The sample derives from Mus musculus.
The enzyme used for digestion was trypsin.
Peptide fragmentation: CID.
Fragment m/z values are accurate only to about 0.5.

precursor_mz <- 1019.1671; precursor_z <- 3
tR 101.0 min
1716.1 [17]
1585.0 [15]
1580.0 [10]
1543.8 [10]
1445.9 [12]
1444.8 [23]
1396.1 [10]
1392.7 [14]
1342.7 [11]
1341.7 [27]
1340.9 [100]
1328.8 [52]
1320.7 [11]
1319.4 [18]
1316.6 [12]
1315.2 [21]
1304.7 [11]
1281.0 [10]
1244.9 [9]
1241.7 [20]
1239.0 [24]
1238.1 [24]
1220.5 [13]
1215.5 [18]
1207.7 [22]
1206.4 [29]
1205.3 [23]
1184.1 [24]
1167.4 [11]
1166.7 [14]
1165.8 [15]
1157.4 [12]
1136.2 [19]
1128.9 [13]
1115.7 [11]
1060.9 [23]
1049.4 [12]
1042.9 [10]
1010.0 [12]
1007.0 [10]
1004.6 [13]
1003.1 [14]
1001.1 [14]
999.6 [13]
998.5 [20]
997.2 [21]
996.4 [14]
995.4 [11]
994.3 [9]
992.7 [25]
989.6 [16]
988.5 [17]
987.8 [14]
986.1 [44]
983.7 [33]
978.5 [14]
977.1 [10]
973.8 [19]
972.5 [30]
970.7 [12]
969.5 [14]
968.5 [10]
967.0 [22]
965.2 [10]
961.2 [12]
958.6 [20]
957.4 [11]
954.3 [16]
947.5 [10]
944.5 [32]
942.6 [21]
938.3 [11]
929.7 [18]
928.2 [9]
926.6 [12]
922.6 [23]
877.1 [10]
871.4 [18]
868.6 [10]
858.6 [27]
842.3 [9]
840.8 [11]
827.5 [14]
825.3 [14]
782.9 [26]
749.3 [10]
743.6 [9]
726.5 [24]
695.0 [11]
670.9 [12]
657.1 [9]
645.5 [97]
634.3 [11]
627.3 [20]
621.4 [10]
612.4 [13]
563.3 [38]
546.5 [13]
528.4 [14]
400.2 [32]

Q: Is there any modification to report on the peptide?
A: The answer is yes: a TMT 6/10/11-plex tag on the N-terminus.

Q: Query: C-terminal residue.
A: R, that is, arginine.

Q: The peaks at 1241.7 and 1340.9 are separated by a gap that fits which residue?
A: The spacing of 99.2 matches valine (V), whose residue mass is 99.1.

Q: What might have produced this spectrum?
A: (+229.16)-AASSVPETPTAVPAASSSSWDTYYQPR
Estimated confidence: 99%
Other candidates: none

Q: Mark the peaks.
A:
m/z 400.2: y3
m/z 528.4: b4-H2O
m/z 546.5: b4
m/z 563.3: y4
m/z 645.5: b5
m/z 726.5: y5
m/z 827.5: y6
m/z 858.6: y15^2
m/z 871.4: b7
m/z 942.6: y7
m/z 972.5: b8
m/z 994.3: y18^2
m/z 1042.9: y19^2
m/z 1165.8: b22^2
m/z 1206.4: y22^2
m/z 1215.5: y9
m/z 1241.7: b11
m/z 1328.8: b24^2
m/z 1340.9: b12
m/z 1341.7: b12+i
m/z 1392.7: b25^2
m/z 1580.0: b15
m/z 1716.1: y15

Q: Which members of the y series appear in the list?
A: y3, y4, y5, y6, y7, y9, y15, y18, y19 and y22.

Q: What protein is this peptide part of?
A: Phosphatidylserine lipase ABHD16A (Abhd16a, Q9Z1Q2), residues 25 to 51.

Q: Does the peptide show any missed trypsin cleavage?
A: No site was missed.

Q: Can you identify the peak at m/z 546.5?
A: The peak at m/z 546.5 is assigned to b4, which represents the first 4 residues (AASS), charge 1+.